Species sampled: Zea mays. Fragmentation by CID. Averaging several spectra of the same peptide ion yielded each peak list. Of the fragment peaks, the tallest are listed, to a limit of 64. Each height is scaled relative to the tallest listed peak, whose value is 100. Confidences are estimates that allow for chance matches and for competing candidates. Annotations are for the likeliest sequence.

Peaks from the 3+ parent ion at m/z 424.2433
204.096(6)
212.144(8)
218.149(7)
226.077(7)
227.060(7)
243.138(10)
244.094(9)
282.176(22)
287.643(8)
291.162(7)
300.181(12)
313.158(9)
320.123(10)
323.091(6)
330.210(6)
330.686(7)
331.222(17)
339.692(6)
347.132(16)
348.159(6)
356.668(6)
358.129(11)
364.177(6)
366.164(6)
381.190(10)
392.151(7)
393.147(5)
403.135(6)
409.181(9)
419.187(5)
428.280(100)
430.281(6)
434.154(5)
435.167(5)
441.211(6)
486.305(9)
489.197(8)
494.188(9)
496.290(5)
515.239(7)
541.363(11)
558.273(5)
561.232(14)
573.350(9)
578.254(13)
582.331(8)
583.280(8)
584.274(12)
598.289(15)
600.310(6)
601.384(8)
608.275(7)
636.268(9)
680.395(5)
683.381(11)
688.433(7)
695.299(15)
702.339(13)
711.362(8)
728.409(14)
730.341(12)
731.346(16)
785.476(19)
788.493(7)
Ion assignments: 428.280: y4; 282.176: PLA internal; 785.476: y7; 331.222: y3; 702.339: a6; 730.341: b6; 358.129: b3; 541.363: y5; 244.094: b2; 486.305: KPFL internal; 583.280: b5; 688.433: y6; 226.077: b2-H2O; 227.060: b2-NH3; 218.149: y2; 356.668: b6-H2O(2+)
Best candidate: DQNKPFLPLAK
Posterior probability: 0.99
Competing matches: none
Mods: none; Chemical formula: C59H95N15O16; Calculated mass: 1269.7081 Da; Matched intensity: 39%; Order not shown by the fragments: D1-Q2, A10-K11